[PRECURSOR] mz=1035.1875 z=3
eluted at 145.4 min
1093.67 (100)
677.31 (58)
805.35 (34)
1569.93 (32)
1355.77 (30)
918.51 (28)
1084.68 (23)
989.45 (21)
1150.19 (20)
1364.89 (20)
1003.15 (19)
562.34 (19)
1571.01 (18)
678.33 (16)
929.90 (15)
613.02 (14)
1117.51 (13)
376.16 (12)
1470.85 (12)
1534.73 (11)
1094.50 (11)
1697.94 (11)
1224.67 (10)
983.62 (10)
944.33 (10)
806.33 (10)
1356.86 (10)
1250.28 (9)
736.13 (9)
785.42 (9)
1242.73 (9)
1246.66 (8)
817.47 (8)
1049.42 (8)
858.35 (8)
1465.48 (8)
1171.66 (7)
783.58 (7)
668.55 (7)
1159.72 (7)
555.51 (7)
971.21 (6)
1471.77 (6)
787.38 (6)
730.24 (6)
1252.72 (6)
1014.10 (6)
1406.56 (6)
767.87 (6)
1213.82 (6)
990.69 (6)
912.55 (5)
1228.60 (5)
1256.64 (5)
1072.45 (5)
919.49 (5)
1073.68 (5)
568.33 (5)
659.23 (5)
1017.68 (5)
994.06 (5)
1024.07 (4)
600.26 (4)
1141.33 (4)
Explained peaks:
376.16,y(3) +NSR
562.34,y(4) +W
677.31,y(5) +D
805.35,y(6) +Q
918.51,y(7) +L
989.45,y(8) +A
1117.51,y(9) +Q
1246.66,y(10) +E
1406.56,y(11) +C[+57.0215]
1534.73,y(12) +Q
767.87,y(12)++
817.47,y(13)++ +V
555.51,b(3) +[+229.1629]-VLI
668.55,b(4) +L
783.58,b(5) +D
912.55,b(6) +E
983.62,b(7) +A
1084.68,b(8) +T
1171.66,b(9) +S
1242.73,b(10) +A
1355.77,b(11) +L
1470.85,b(12) +D
736.13,b(12)++
1569.93,b(13) +V
785.42,b(13)++
1697.94,b(14) +Q
929.90,b(15)++ +C[+57.0215]
994.06,b(16)++ +E
1093.67,b(18)++ +QA
1150.19,b(19)++ +L
1364.89,b(22)++ +QDW
1465.48,b(24)++ +NS
659.23,y(5)-H2O
787.38,y(6)-H2O
1228.60,y(10)-H2O
1224.67,b(10)-H2O
1141.33,b(19)-H2O++
678.33,y(5) 13C
806.33,y(6) 13C
919.49,y(7) 13C
1356.86,b(11) 13C
1471.77,b(12) 13C
1571.01,b(13) 13C
Peptide matches:
1) [+229.1629]-VLILDEATSALDVQC[+57.0215]EQALQDWNSR 99%
Chemical formula: C130[13C]4H216N35[15N]O46S; Calculated mass: 3102.5495 Da; Error: -2.8 ppm; Bond coverage: 21 of 24; Taxon: Homo sapiens; Neutral mass: 3102.541 Da

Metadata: Origin (species): Homo sapiens. Protein cleavage by trypsin. Precursors were fragmented using CID; instrument: Orbitrap Fusion. Fragment masses are of low resolution, good to about 0.5 m/z.